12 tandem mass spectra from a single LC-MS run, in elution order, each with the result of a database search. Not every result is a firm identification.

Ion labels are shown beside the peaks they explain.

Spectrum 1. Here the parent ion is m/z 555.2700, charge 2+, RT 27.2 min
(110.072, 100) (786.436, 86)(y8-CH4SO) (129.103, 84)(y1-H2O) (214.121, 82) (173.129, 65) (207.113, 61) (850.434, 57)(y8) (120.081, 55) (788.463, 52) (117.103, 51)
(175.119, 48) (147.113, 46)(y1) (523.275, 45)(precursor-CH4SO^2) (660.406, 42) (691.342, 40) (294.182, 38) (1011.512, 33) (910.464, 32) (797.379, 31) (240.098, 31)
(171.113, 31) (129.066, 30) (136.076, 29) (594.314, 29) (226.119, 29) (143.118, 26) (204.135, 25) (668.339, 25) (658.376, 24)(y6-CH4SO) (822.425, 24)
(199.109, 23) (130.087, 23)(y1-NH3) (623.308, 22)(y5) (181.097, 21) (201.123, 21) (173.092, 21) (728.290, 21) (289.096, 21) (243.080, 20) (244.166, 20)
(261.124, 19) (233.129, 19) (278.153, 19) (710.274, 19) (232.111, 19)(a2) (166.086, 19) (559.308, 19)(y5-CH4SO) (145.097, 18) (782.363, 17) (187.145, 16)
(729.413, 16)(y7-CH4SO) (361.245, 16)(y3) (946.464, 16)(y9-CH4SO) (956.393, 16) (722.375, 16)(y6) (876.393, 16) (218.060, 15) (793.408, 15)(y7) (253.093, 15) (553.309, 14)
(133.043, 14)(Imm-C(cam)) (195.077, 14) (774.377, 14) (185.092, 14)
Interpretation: VC[Carbamidomethyl]GAVM[Oxidation]DTLK, probable
Theoretical neutral mass: 1108.5257 Da
Matched intensity: 26%
Organism: Homo sapiens

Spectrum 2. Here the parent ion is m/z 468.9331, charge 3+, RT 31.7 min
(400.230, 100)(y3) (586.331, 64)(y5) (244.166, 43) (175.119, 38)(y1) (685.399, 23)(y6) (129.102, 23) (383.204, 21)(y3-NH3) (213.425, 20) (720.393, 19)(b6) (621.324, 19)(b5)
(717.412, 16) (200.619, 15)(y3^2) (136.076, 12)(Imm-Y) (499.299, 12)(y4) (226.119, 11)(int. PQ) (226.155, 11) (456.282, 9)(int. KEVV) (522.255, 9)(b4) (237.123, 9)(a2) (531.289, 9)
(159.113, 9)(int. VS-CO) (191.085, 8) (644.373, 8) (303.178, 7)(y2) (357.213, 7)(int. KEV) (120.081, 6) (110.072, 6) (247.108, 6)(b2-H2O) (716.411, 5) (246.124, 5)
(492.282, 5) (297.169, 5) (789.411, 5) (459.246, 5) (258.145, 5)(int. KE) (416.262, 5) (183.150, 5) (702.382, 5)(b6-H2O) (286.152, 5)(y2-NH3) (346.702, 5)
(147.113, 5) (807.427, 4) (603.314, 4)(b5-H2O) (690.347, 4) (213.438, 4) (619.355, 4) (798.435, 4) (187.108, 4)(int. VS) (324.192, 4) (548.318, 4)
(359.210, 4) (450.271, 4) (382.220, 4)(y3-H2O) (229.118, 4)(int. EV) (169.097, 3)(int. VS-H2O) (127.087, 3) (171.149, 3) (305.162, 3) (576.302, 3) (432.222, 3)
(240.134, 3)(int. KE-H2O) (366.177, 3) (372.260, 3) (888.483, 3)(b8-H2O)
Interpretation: TYKEVVVSVPQR, secure
Theoretical neutral mass: 1403.7773 Da
Matched intensity: 63%
Organism: Homo sapiens

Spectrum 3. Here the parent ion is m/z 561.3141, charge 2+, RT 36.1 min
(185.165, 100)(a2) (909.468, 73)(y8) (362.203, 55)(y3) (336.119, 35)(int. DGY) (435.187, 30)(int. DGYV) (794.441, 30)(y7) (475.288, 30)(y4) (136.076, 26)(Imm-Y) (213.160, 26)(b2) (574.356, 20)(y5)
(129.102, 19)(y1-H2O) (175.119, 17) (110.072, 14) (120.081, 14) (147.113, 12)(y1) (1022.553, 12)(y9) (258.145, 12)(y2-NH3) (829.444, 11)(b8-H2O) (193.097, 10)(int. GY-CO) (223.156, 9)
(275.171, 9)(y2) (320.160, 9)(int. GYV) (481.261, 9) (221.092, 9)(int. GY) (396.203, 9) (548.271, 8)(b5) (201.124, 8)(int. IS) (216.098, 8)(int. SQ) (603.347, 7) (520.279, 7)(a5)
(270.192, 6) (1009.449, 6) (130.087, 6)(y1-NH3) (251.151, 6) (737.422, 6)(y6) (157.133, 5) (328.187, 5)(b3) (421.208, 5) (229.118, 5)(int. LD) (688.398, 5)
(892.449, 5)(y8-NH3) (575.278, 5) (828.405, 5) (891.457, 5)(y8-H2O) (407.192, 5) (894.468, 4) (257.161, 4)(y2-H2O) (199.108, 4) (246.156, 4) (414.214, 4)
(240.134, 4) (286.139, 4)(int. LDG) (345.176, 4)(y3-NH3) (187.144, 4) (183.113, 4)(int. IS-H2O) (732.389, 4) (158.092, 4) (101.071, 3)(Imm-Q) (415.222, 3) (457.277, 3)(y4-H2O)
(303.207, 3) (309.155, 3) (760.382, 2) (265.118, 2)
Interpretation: VLDGYVISQK, secure
Theoretical neutral mass: 1120.6128 Da
Matched intensity: 78%
Organism: Homo sapiens

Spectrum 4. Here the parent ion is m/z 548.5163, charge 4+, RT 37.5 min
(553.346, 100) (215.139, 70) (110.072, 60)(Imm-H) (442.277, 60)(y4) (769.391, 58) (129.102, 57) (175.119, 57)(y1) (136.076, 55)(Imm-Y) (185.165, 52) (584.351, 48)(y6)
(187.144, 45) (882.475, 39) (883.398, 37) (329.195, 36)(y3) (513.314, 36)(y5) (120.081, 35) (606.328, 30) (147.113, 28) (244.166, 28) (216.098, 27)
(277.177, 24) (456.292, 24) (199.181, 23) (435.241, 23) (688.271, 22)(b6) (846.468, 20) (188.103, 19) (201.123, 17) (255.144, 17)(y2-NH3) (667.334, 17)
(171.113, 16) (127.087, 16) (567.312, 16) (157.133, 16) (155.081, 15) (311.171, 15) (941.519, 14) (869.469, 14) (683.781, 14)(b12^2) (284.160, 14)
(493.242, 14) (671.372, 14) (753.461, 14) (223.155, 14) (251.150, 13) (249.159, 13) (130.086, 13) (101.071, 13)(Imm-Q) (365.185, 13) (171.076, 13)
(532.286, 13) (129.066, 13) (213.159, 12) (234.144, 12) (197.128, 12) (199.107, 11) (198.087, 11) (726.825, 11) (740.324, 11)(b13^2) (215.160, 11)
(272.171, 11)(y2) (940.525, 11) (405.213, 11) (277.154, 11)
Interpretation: GQHSYDLGPC[Carbamidomethyl]HNLQAALGPR, secure
Theoretical neutral mass: 2190.0389 Da
Matched intensity: 27%
Organism: Homo sapiens

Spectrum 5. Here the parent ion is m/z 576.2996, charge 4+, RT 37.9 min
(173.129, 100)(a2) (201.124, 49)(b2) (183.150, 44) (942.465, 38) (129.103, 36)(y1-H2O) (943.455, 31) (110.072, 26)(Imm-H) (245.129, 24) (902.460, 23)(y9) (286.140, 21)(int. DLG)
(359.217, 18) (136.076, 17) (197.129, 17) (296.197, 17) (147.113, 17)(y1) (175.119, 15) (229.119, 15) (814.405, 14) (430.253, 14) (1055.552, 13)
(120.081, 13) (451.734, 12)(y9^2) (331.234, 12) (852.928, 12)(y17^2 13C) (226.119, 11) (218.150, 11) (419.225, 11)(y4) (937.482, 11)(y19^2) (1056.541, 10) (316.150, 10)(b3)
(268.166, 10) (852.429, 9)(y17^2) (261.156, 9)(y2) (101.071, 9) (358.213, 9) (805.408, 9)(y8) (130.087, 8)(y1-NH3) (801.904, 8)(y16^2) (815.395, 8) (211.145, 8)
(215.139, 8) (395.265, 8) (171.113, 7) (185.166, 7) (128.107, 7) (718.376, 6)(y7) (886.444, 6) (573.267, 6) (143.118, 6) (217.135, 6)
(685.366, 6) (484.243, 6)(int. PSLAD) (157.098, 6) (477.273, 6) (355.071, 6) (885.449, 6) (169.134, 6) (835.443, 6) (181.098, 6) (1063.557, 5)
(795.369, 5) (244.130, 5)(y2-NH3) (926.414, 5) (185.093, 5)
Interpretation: TVDLGLTGNHGVVHPSLADSANK, secure
Theoretical neutral mass: 2301.1713 Da
Matched intensity: 43%
Organism: Homo sapiens

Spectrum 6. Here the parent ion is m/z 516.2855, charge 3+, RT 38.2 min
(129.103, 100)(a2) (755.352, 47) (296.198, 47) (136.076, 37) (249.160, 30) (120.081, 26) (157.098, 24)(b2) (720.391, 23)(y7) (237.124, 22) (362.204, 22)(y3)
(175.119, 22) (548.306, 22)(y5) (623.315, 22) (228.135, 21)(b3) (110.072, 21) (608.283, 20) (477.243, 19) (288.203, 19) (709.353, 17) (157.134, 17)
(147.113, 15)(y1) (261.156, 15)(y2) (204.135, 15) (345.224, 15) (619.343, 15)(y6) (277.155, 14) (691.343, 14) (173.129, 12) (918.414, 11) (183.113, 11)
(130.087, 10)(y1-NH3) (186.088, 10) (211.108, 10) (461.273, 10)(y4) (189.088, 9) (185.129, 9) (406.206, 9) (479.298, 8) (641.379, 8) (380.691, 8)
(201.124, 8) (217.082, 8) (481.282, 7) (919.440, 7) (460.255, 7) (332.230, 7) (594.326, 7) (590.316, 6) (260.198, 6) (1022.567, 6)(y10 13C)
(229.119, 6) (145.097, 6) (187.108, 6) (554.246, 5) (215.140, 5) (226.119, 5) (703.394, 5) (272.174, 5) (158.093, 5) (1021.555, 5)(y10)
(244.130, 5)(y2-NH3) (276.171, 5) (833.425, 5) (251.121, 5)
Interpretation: GVAIGQTSLTASVTNK, secure
Theoretical neutral mass: 1545.8362 Da
Matched intensity: 31%
Organism: Homo sapiens

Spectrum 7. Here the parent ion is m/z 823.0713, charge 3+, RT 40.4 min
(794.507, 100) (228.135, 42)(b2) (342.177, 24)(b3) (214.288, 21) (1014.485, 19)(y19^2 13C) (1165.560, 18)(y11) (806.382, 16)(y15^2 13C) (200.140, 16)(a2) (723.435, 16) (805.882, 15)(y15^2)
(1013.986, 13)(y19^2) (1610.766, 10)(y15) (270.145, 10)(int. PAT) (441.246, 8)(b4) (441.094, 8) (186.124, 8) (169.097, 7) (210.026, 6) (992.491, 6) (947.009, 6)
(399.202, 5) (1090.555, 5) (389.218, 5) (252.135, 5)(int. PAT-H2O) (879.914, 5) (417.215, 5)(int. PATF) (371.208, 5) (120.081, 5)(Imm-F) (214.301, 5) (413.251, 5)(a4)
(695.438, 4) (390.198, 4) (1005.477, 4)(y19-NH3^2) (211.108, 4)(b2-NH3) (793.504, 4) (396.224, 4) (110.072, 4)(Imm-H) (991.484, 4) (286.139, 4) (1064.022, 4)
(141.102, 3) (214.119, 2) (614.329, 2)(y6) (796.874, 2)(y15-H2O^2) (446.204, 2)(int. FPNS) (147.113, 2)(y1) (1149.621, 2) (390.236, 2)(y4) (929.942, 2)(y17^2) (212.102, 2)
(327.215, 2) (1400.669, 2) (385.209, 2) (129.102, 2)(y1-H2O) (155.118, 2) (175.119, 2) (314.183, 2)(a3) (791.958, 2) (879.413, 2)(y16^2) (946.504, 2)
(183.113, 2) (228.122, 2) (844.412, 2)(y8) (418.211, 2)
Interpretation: NLNVPATFPNSFPSHTEHSTAAK, secure
Theoretical neutral mass: 2466.1928 Da
Matched intensity: 48%
Organism: Homo sapiens

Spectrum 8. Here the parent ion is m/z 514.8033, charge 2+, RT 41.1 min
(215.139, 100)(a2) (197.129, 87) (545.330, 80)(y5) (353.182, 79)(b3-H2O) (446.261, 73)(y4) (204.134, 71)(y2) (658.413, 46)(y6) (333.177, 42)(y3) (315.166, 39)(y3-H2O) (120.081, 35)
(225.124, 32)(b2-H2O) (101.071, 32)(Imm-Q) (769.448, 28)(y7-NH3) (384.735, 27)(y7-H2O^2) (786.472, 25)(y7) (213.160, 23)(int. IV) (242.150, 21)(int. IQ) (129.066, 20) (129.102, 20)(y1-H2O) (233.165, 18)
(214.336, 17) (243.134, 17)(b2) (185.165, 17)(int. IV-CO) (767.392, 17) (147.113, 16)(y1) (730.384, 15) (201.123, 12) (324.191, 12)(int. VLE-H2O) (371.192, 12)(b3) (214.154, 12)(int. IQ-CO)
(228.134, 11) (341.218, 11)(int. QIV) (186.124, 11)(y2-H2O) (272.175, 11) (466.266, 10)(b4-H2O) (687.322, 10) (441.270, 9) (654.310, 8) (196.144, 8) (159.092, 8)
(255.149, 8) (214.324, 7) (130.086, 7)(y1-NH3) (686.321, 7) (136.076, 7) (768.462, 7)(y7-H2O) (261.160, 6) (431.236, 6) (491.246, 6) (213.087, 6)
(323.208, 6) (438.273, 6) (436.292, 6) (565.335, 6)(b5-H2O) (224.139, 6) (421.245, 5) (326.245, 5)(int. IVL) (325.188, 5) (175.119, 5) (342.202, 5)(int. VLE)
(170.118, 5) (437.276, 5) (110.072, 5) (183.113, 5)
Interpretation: EIQIVLEGK, uncertain or EIQLVLEGK, uncertain
These differ only by I and L, which have the same mass.

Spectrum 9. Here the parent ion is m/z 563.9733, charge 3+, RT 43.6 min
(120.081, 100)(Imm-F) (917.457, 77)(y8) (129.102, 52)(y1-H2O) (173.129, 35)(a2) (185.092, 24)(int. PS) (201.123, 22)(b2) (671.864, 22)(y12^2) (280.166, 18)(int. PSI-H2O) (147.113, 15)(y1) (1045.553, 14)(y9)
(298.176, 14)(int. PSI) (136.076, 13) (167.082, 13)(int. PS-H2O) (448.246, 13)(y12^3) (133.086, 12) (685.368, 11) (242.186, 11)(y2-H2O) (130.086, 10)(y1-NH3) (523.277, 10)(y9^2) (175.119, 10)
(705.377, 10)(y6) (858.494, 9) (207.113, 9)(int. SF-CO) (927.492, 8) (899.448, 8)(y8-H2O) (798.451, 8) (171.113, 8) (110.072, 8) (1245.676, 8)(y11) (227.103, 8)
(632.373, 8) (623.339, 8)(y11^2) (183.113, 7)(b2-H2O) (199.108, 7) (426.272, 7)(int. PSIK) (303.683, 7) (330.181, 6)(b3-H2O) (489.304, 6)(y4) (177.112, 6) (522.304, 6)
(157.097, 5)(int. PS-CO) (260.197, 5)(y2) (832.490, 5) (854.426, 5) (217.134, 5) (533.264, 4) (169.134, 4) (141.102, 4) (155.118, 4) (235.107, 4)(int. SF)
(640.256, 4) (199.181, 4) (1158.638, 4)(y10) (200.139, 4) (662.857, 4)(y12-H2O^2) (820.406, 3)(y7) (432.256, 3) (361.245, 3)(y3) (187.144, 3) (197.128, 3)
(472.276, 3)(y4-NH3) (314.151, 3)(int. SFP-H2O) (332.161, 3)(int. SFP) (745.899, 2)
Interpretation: LSFPSIKPDTDQTLK, secure
Theoretical neutral mass: 1688.8985 Da
Matched intensity: 75%
Organism: Homo sapiens

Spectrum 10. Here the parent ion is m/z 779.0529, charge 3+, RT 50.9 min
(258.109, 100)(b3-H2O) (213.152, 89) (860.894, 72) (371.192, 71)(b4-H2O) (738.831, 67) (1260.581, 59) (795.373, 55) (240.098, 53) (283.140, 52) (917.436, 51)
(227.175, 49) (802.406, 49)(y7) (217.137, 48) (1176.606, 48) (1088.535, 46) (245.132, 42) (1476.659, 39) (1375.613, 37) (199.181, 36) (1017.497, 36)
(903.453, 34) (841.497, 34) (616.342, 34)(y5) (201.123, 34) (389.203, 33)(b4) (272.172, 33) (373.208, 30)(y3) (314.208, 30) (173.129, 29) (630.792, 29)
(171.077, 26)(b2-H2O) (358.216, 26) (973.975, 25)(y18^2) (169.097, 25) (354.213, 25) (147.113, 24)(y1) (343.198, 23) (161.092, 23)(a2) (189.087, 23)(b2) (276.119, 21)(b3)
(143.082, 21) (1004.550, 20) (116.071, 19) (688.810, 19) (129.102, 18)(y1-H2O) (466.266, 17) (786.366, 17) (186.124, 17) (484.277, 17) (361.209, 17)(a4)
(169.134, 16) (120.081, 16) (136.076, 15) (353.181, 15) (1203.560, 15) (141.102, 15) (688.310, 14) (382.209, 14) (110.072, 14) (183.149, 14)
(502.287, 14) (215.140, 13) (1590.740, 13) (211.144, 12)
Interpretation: STSIVIM[Oxidation]LTDGDANVGESRPEK, uncertain or STSIIVM[Oxidation]LTDGDANVGESRPEK, outside chance
These differ by one swap of neighbours.

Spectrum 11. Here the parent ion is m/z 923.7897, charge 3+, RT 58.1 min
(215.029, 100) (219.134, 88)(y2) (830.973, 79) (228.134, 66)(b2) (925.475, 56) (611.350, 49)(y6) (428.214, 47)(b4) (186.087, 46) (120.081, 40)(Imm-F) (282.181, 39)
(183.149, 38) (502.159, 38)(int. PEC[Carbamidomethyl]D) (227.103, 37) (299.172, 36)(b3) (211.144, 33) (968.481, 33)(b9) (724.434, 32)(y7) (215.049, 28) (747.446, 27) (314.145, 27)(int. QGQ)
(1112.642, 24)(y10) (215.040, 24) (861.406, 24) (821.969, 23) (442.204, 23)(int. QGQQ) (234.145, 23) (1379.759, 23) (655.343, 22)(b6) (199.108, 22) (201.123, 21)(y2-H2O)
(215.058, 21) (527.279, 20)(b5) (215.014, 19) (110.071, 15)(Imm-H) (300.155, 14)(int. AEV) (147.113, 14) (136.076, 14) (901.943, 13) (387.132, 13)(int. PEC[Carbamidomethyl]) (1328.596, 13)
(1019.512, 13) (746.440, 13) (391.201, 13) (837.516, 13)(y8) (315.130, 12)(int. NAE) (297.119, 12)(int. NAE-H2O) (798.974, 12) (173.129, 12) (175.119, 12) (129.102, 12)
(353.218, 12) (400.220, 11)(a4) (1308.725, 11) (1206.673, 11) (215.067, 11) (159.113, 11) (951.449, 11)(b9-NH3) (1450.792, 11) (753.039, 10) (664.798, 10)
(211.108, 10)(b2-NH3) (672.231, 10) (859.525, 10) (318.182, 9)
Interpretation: LNAEVQGQQPEC[Carbamidomethyl]DSTFQLLHVGVTV, probable
Theoretical neutral mass: 2768.3439 Da
Matched intensity: 43%
Organism: Homo sapiens

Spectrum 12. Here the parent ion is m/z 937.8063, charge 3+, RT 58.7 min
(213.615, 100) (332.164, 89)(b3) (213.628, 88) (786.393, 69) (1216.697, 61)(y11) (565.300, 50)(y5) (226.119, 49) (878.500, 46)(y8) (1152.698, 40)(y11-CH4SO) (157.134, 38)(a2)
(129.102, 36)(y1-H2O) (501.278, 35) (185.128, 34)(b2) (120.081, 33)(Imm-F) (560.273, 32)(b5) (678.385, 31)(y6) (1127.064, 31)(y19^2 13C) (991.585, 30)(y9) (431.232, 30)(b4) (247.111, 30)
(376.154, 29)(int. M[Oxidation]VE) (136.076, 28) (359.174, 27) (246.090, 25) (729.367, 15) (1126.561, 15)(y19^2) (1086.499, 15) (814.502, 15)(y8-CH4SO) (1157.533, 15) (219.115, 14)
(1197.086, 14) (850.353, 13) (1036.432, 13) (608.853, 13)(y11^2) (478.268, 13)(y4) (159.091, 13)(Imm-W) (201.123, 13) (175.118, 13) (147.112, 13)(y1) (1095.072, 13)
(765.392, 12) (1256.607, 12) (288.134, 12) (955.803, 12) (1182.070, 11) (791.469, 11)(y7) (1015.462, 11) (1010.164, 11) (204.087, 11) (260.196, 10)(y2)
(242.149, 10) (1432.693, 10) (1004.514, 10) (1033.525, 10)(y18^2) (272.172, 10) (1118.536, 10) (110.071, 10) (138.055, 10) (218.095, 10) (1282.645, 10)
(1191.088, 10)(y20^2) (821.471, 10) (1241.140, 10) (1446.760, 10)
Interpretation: ALM[Oxidation]VEWTDEFKNDPQLSLISAM[Oxidation]IK, secure
Theoretical neutral mass: 2810.3871 Da
Matched intensity: 48%
Organism: Homo sapiens

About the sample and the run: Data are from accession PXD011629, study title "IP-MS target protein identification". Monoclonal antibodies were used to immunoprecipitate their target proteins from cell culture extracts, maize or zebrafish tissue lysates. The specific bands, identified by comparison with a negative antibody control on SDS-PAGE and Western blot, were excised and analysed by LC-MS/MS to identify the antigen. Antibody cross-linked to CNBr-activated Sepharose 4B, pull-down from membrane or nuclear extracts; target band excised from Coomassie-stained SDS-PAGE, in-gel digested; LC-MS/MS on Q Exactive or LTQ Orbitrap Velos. Conditions of this sample: material: SDS-PAGE gel band of immunoprecipitate; treatment: immunoprecipitation with monoclonal antibody; extract: antibody pull-down, in-gel digest. Digest: trypsin. Fragmentation type: HCD.